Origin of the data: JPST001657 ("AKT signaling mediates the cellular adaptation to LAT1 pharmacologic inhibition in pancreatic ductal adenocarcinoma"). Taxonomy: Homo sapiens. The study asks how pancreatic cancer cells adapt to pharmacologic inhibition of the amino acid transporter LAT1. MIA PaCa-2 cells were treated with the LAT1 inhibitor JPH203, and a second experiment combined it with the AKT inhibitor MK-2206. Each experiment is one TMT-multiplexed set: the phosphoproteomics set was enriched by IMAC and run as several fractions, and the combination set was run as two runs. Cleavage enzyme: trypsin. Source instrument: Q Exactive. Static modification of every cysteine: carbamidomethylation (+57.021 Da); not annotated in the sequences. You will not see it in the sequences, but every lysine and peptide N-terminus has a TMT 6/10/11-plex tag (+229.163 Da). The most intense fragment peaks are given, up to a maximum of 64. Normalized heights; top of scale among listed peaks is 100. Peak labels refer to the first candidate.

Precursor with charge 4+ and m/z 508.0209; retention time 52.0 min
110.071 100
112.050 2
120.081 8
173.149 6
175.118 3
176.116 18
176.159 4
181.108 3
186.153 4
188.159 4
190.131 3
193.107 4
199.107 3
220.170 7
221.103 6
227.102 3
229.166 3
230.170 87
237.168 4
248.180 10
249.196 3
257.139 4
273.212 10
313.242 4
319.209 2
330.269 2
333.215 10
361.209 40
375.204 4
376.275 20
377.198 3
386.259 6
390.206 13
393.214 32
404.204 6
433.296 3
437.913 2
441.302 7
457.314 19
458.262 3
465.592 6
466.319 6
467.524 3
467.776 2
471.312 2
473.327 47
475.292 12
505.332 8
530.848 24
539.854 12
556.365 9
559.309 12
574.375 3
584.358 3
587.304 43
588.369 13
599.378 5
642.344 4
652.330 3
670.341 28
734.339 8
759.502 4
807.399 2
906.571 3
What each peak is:
110.071  immonium H
230.170  whole tag
473.327  y2
587.304  b3
361.209  b1
670.341  b4-CH4SO
530.848  y5-H3PO4(2+)
376.275  y1
457.314  y4-H3PO4(2+)
559.309  a3
333.215  a1
556.365  y3-H3PO4
734.339  b4
505.332  internal FK
120.081  immonium F
599.378  y6-H3PO4(2+)
237.168  y2(2+)
458.262  b2
199.107  internal PE-CO
227.102  internal PE
807.399  b5-CH4SO
Interpretation: MPEM[+15.9949]HFKT[+79.9663]PK
ID confidence: firm
Modified residues: oxidation on M4 and phosphorylation on T8
Elemental formula: C80[13C]12H149N17[15N]3O24PS2
Theoretical neutral mass: 2028.0546 Da
Precursor mass error: -0.1 ppm
Intensity explained: 66%
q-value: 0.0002
Taxon: Homo sapiens
Observed mass: 2028.054 Da